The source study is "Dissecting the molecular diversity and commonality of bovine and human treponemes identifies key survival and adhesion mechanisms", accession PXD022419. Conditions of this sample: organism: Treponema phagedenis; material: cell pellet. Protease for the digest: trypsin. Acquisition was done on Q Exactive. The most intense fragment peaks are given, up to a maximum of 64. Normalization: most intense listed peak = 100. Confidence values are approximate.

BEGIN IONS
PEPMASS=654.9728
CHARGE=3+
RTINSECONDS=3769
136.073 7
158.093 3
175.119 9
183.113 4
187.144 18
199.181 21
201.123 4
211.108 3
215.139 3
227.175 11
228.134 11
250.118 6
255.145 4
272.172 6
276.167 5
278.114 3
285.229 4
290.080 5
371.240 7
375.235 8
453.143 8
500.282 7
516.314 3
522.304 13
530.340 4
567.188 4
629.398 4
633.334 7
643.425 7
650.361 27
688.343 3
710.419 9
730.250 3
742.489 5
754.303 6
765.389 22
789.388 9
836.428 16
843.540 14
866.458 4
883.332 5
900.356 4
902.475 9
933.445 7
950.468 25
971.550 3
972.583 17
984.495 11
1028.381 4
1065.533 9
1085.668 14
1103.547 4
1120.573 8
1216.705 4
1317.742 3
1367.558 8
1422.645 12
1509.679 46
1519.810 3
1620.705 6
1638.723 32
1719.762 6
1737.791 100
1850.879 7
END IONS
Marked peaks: 175.119 = y1 +R; 276.167 = y2 +T; 375.235 = y3 +V; 522.304 = y4 +F; 650.361 = y5 +Q; 765.389 = y6 +D; 836.428 = y7 +A; 950.468 = y8 +N; 1120.573 = y10 +GL; 278.114 = b2 +NY; 567.188 = b4 +C[+57.0215]E; 730.250 = b5 +Y; 900.356 = b7 +LG; 158.093 = y1-NH3; 633.334 = y5-NH3; 933.445 = y8-NH3; 1103.547 = y10-NH3; 883.332 = b7-NH3; 250.118 = a2; 453.143 = int YC[+57.0215]E; 136.073 = immonium Y
Matches: {"NYC[+57.0215]EYLGLNADQFVTR": 0.99}
Modified residues: carbamidomethylation on C3 | Chemical formula: C86H127N23O28S | Monoisotopic mass: 1961.8942 Da | Mass error: +1.2 ppm | Matched intensity: 29% | Bond coverage: 13 of 15 | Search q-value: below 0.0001 | Protein match: Helix-turn-helix domain-containing protein (FUT82_16235, A0A0B7H1F1) | Location: 56-71 | Observed mass: 1961.897 Da | Order not fixed by the main ion series: N1-Y2, C3-E4
Probable second peptide in the scan: TIQTSDTMLETVLNLKR (3+), giving 215.139 = b2; 530.340 = y4; 643.425 = y5; 742.489 = y6; 843.540 = y7; 972.583 = y8; 1085.668 = y9; 1216.705 = y10; 1519.810 = y13